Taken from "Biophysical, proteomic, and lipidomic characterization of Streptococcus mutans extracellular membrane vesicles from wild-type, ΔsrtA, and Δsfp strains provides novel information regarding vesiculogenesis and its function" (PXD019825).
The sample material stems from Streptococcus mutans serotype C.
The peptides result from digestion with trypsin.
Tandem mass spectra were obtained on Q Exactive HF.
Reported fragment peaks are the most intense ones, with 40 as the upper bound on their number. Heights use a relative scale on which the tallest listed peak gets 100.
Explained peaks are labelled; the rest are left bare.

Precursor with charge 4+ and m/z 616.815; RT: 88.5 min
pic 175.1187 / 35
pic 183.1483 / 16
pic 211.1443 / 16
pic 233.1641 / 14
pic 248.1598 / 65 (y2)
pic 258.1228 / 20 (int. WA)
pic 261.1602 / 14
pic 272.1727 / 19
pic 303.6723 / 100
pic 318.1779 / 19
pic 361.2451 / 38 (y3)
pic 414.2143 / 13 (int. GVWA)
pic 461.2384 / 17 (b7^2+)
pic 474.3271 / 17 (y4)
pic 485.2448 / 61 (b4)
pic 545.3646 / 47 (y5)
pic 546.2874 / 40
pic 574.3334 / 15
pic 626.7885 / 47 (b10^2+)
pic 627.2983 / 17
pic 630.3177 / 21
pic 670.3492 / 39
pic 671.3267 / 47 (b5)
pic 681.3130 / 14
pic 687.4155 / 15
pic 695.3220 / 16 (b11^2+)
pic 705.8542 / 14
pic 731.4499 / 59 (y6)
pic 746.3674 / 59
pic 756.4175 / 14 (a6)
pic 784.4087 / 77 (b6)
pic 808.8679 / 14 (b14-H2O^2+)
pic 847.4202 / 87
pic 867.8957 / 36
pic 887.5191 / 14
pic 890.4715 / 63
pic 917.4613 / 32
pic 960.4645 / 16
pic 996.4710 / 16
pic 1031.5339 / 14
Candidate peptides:
* NVRDWIHTN(+0.98)DHSTGVWAILTK [strong, 95%]
Modifications: deamidation on N9 | Cleavages seen: 11 of 20 | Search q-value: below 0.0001 | Source protein: dTDP-glucose 4,6-dehydratase (rmlB, P95780) | Residues: 223-243 | Taxon: Streptococcus mutans | Order taken from the database: N1-D4, T8-D10, S12-V15, T20-K21